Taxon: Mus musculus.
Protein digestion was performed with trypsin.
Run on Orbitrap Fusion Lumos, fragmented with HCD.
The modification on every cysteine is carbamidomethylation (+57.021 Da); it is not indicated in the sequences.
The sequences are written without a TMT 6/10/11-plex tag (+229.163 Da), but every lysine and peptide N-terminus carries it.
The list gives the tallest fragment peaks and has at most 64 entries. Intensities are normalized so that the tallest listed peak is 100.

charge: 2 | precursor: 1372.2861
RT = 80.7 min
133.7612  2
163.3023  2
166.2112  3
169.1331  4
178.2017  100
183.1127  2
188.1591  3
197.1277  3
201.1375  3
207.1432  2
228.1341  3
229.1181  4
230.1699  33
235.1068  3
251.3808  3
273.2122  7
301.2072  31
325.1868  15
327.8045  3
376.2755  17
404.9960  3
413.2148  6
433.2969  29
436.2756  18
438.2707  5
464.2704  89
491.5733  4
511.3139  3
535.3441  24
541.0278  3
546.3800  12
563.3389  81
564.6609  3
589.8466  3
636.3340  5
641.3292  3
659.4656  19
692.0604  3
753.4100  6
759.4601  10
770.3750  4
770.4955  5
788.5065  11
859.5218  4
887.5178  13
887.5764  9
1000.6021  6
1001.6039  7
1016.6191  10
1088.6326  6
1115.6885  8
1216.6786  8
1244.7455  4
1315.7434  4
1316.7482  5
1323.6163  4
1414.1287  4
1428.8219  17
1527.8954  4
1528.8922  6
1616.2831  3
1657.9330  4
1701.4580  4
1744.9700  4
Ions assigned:
mz,ion
464.2704,b2
563.3389,b3
230.1699,tag ion
301.2072,b1
433.2969,y2
535.3441,a3
659.4656,y4
436.2756,a2
376.2755,y1
1428.8219,y11
325.1868,internal PVQ
887.5178,b6
546.3800,y3
788.5065,y5
759.4601,b5
1016.6191,y7
887.5764,y6
1115.6885,y8
1216.6786,b9
1001.6039,b7 isotope
273.2122,a1
413.2148,internal VGQQ
1000.6021,b7
1528.8922,y12 isotope
1316.7482,b10 isotope
438.2707,internal PVQL
770.4955,y5-H2O
859.5218,a6
229.1181,internal EV
169.1331,internal VP-CO
1527.8954,y12
1315.7434,b10
197.1277,internal VP
228.1341,internal VQ
Best candidate: AYVPVQLSEVGQQVEVELLGK
Confidence: 99%
Modified residues: only the fixed ones
Molecular formula: C119[13C]8H209N27[15N]2O37
Monoisotopic mass: 2742.5573 Da
Precursor error: +0.1 ppm
Intensity explained: 73%
Measured neutral mass: 2742.558 Da
Specificity: one end was not made by the enzyme
Order not shown by the fragments: P4-V5, S8-E9, G11-Q13